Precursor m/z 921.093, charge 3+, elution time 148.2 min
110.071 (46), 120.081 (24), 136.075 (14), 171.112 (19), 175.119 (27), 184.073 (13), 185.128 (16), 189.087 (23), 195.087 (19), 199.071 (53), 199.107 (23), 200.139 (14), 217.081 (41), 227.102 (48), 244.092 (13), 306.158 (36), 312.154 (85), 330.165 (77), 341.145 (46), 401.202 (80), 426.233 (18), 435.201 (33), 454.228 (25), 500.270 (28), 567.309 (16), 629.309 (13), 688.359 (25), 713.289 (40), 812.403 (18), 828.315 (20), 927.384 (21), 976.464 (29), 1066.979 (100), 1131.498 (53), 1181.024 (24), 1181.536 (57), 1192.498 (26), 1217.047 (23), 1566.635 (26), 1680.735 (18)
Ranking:
1. DTLAVEPENILTGTDGHAVDYDEMR (confidence 99%)
Modified residues: none
Formula: C116H181N31O45S
Calculated monoisotopic mass: 2760.2549 Da
Matched intensity: 86%
Cleavages seen: 13 of 24
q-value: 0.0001
Protein's organism: Brugia malayi
Observed mass: 2760.257 Da
Order taken from the database: D1-T2, P7-L11, T12-D15, G16-A18, Y21-D22
Peaks accounted for: 175.119 -> y1, 306.158 -> y2, 435.201 -> y3, 713.289 -> y5, 828.315 -> y6, 927.384 -> y7, 1192.498 -> y10, 1566.635 -> y14, 1066.979 -> y19++, 1131.498 -> y20++, 1181.024 -> y21++, 217.081 -> b2, 330.165 -> b3, 401.202 -> b4, 500.270 -> b5, 629.309 -> b6, 199.071 -> b2-H2O, 312.154 -> b3-H2O, 189.087 -> a2, 171.112 -> internal AV, 185.128 -> internal LA, 195.087 -> internal GH, 199.107 -> internal EP-CO, 227.102 -> internal EP, 244.092 -> internal EN, 341.145 -> internal PEN, 454.228 -> internal PENI, 567.309 -> internal PENIL, 110.071 -> imm. H, 136.075 -> imm. Y, 1181.536 -> y21++ 13C

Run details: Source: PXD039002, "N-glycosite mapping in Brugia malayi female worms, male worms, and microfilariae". Sample: Brugia malayi. Experimental condition: material: whole worms; time: adult male; treatment: PNGase F deglycosylation in 18O water; extract: total tryptic peptides (no enrichment). Protease used: trypsin. Mass spectrometer used: Q Exactive.